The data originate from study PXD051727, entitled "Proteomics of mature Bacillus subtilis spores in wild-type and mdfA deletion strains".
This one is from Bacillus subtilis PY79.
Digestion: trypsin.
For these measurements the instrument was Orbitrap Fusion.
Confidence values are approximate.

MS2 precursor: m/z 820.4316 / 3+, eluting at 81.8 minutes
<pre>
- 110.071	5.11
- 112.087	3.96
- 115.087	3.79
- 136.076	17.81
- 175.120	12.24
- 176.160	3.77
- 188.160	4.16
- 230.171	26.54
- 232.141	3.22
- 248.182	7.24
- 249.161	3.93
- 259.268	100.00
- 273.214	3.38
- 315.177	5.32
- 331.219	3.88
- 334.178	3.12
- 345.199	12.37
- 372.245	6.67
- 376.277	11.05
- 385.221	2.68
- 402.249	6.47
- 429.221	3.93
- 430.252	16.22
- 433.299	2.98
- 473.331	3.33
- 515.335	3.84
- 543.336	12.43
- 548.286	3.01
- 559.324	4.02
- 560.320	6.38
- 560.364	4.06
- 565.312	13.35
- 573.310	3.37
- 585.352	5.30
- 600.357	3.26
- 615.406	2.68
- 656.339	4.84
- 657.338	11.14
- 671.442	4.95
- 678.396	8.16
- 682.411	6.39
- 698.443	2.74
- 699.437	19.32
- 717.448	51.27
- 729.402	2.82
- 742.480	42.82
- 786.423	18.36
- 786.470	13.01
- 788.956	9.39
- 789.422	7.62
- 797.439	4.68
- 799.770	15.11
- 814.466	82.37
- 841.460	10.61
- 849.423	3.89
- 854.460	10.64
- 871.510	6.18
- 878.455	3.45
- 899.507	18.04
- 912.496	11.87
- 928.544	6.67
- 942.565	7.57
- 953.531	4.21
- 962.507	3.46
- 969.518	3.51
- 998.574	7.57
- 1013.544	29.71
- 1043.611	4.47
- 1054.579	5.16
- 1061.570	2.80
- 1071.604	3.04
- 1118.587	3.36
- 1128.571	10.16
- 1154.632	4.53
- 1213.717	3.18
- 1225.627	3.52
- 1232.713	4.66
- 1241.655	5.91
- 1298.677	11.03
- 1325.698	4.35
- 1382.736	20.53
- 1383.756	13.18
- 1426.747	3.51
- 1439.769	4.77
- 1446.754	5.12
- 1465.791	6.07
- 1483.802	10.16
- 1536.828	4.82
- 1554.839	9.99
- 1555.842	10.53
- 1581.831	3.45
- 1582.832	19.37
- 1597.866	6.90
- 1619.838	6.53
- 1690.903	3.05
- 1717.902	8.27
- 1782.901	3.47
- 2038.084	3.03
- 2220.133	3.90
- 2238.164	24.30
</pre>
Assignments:
| m/z | ion |
|---|---|
| 112.087 | imm(R-NH3) |
| 136.076 | imm(Y) |
| 175.120 | y1 |
| 230.171 | cleaved tag |
| 232.141 | y2 |
| 331.219 | a1 |
| 334.178 | int IYG |
| 385.221 | y4-NH3 |
| 402.249 | y4 |
| 430.252 | b2 |
| 543.336 | b3 |
| 548.286 | y5-NH3 |
| 565.312 | y5 |
| 671.442 | a4 |
| 678.396 | y6 |
| 682.411 | b4-NH3 |
| 699.437 | b4 |
| 786.470 | a5 |
| 797.439 | b5-NH3 |
| 814.466 | b5 |
| 841.460 | y7 |
| 854.460 | b6-NH3 |
| 912.496 | y8 |
| 953.531 | b7-NH3 |
| 1013.544 | y9 |
| 1043.611 | a8 |
| 1054.579 | b8-NH3 |
| 1071.604 | b8 |
| 1128.571 | y10 |
| 1241.655 | y11 |
| 1446.754 | b11 |
| 1483.802 | b12-CH4SO |
| 1554.839 | b13-CH4SO |
| 1555.842 | b13-CH4SO+i |
| 1581.831 | y15-CH4SO |
| 1717.902 | b14-CH4SO |
Putative peptide: (+229.16)-EAIRN(+0.98)GVTM(+15.99)LDTAYIYGIGR (near certain)
Modified residues: a TMT 6/10/11-plex tag on the N-terminus, deamidation on N5 and oxidation on M9
Molecular formula: C105[13C]4H176N27[15N]O34S
Calculated monoisotopic mass: 2458.2729 Da
Cleavages seen: 15 of 19
From protein: Aldo-keto reductase IolS (iolS, P46336)
Position in protein: 43-62
Neutral mass: 2458.273 Da
Residues the ladder does not order: E1-A2, G6-T8, G17-I18